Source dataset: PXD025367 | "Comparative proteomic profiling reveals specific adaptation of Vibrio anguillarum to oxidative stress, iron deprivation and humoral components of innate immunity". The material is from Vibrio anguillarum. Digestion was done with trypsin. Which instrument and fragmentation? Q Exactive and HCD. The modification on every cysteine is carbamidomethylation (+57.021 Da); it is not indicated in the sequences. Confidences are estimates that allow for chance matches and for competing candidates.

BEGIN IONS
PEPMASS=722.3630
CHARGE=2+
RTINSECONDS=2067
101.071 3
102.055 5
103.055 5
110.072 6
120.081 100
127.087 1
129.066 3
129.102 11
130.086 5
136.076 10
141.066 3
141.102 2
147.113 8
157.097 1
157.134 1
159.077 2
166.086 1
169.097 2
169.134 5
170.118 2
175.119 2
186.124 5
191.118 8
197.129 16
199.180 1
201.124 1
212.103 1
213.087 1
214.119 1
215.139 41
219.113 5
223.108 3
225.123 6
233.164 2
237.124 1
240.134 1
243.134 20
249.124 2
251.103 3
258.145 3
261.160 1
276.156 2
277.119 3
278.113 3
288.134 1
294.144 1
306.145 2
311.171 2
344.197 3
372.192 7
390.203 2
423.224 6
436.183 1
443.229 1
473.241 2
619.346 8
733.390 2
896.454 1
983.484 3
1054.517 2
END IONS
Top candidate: ELFASYNPVFEK
P(correct): 99%
Modified residues: none
Formula: C69H98N14O20
Theoretical neutral mass: 1442.7082 Da
Error: +2.3 ppm
Share of listed intensity explained: 88%
Order not shown by the fragments: E1-L2, P8-V9
Marked peaks: a1 at 102.055 | imm(F) at 120.081 | y1-H2O at 129.102 | y1-NH3 at 130.086 | imm(Y) at 136.076 | int AS-H2O at 141.066 | y1 at 147.113 | int AS at 159.077 | int PV-CO at 169.134 | int FA-CO at 191.118 | int PV at 197.129 | int NP at 212.103 | a2 at 215.139 | int FA at 219.113 | int SY-CO at 223.108 | b2-H2O at 225.123 | int LF-CO at 233.164 | b2 at 243.134 | int FE-CO at 249.124 | int SY at 251.103 | y2-H2O at 258.145 | int LF at 261.160 | y2 at 276.156 | int FE at 277.119 | int YN at 278.113 | int FAS-H2O at 288.134 | int FAS at 306.145 | int NPV at 311.171 | int PVF at 344.197 | b3-H2O at 372.192 | b3 at 390.203 | y3 at 423.224 | int ASYN at 436.183 | b4-H2O at 443.229 | int PVFE at 473.241 | y5 at 619.346 | y6 at 733.390 | y7 at 896.454 | y8 at 983.484 | y9 at 1054.517